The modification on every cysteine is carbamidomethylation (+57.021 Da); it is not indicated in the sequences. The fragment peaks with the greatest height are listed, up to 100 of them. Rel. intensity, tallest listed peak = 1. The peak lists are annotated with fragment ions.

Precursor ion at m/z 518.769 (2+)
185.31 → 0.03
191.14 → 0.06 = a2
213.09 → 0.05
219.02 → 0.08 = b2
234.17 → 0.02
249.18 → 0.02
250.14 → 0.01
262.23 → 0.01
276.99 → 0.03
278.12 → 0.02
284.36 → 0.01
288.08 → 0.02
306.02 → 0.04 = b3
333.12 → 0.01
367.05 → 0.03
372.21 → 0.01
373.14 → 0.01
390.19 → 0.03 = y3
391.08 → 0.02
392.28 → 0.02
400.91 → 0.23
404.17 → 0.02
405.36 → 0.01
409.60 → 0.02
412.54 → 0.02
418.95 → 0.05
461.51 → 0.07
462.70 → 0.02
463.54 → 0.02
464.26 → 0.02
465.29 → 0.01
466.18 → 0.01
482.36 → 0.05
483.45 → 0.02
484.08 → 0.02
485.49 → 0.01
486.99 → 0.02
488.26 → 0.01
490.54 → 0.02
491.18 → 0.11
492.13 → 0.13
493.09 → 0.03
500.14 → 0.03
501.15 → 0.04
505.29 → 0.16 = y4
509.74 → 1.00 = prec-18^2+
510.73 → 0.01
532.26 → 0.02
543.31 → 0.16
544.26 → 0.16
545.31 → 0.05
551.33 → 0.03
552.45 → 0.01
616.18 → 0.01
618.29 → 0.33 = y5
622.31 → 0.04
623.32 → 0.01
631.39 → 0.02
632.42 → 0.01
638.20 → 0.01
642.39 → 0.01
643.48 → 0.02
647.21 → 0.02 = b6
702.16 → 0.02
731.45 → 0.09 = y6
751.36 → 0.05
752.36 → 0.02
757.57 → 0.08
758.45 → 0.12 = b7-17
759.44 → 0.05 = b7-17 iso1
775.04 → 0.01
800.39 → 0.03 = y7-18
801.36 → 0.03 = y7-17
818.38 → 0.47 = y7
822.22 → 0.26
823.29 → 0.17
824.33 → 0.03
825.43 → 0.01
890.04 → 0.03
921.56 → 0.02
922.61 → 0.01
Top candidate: AFSIIDQDK
Confidence: almost certain
Alternative assignments: none in contention
Calculated monoisotopic mass: 1035.5237 Da; Intensity explained: 49%; Bond coverage: 5 of 8; Order not shown by the fragments: A1-F2, Q7-K9

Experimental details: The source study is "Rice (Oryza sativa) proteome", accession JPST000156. Sample source (organism): Oryza sativa. Sample details: material: undifferentiated cultured cells; extract: tryptic digest; fraction: SCX fraction 2. Cleavage enzyme: trypsin. Spectra were acquired on LTQ Orbitrap. Fragments were measured at unit resolution, so match them within 0.5 m/z.